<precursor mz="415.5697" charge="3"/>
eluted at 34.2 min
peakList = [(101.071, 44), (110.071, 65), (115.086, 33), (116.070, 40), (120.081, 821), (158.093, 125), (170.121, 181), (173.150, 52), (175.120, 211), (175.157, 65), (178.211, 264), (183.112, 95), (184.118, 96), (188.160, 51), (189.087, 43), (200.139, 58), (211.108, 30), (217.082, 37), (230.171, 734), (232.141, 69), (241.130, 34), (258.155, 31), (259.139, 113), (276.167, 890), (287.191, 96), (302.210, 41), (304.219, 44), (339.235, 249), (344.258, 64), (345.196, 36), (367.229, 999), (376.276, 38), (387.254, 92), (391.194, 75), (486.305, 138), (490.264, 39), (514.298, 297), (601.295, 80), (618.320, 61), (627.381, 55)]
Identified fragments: {"y1 +R": 175.120, "y2 +T": 276.167, "y3 +D": 391.194, "y4 +V": 490.264, "y5 +Q": 618.320, "b1 +[+229.1629]-H": 367.229, "b1^2+": 184.118, "b2 +F": 514.298, "b3 +L": 627.381, "y1-NH3": 158.093, "y2-H2O": 258.155, "y2-NH3": 259.139, "y5-NH3": 601.295, "a1": 339.235, "a2": 486.305, "int DT-CO": 189.087, "int DT": 217.082, "Q immonium": 101.071, "H immonium": 110.071, "F immonium": 120.081, "tag ion": 230.171}
Sequence: [+229.1629]-HFLQVDTR
Confidence: very strong, 99%
Theoretical neutral mass: 1243.6876 Da; Precursor mass error: -0.3 ppm; Bond coverage: 7 of 7; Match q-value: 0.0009; Species: Mus musculus; Observed mass: 1243.687 Da

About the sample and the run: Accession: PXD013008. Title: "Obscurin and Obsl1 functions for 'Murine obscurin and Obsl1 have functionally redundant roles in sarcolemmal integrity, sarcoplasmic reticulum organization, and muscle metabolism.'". In terms of species, the sample is from Mus musculus. Sample conditions: run type: fraction series; material: tibialis anterior muscle. Protease for the digest: trypsin. Measured on LTQ Orbitrap Elite (HCD).